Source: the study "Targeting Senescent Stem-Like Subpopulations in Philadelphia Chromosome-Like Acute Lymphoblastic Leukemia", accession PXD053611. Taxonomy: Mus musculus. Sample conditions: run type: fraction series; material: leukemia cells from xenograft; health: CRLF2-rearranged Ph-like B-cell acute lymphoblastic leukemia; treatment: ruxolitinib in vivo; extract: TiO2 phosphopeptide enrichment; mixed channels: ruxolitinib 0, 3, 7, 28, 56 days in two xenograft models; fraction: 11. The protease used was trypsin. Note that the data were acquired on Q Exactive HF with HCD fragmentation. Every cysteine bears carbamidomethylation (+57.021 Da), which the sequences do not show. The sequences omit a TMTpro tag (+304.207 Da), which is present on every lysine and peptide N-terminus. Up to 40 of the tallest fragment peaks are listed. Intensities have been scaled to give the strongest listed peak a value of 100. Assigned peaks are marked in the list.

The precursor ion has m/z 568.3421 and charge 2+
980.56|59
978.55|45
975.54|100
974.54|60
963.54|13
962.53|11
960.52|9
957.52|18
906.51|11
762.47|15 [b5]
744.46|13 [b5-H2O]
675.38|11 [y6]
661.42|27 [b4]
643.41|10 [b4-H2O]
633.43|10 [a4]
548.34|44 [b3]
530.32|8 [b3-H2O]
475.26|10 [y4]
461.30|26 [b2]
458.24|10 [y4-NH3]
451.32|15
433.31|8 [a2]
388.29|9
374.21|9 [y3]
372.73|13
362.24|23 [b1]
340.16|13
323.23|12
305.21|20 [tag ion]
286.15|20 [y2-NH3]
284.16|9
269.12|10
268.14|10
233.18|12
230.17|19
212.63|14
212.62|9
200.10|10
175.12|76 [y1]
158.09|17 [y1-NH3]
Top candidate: GVSLTAQR
Estimated confidence: almost certain, 99%
Lower-ranked matches: nothing close
Formula: C42[13C]7H87N13[15N]2O15
Calculated monoisotopic mass: 1134.6682 Da
Precursor error: +1.3 ppm
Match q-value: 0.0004
Source protein: Kidney mitochondrial carrier protein 1 (Slc25a30, Q9CR58)
Residues: 164-171
Observed mass: 1134.670 Da
Residues whose order the peaks leave open: A6-Q7